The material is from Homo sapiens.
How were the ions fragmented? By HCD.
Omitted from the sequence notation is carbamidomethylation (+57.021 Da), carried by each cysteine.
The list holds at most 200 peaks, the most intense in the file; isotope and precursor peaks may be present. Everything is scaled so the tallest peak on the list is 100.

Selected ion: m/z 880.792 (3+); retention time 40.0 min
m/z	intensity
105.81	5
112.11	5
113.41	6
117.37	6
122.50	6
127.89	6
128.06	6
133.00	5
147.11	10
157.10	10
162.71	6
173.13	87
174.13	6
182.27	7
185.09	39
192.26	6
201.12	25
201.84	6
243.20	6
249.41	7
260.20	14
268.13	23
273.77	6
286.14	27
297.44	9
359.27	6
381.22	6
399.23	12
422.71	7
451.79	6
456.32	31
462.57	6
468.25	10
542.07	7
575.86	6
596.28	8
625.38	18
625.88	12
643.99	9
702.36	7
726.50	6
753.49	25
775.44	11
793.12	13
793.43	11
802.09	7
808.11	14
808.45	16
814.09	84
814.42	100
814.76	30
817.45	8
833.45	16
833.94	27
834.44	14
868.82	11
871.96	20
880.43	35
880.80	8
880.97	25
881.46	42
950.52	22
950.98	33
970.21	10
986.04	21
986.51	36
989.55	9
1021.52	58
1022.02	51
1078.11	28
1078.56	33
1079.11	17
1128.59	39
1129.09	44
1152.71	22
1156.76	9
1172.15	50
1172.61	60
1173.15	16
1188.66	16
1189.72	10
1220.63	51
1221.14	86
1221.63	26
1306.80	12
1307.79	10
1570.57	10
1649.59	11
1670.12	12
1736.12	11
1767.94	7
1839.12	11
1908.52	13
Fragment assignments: y1 = 147.11 | y2 = 260.20 | y3 = 359.27 | y4 = 456.32 | y7 = 753.49 | y21++ = 1021.52 | y23++ = 1128.59 | y25++ = 1220.63 | y25+++ = 814.09 | b2 = 201.12 | b5-H2O = 468.25 | a2 = 173.13 | prec+++ = 880.80 | internal PST-H2O = 268.13 | internal PST = 286.14 | a2 iso1 = 174.13 | y25+++ iso1 = 814.42 | y25+++ iso2 = 814.76 | y21++ iso1 = 1022.02 | y23++ iso1 = 1129.09 | y25++ iso1 = 1221.14 | y25++ iso2 = 1221.63
Possible identities: {"SLPSTIAAPHPM[Oxidation]DGPPGGSTPVTPVIK": "90%"}
Mods: oxidation on M12
Elemental formula: C117H190N30O37S
Monoisotopic mass: 2639.3629 Da
Bond coverage: 8 of 26
Protein: Arf-GAP with Rho-GAP domain, ANK repeat and PH domain-containing protein 1 (ARAP1, Q96P48)
Location: 304-330
Measured neutral mass: 2639.354 Da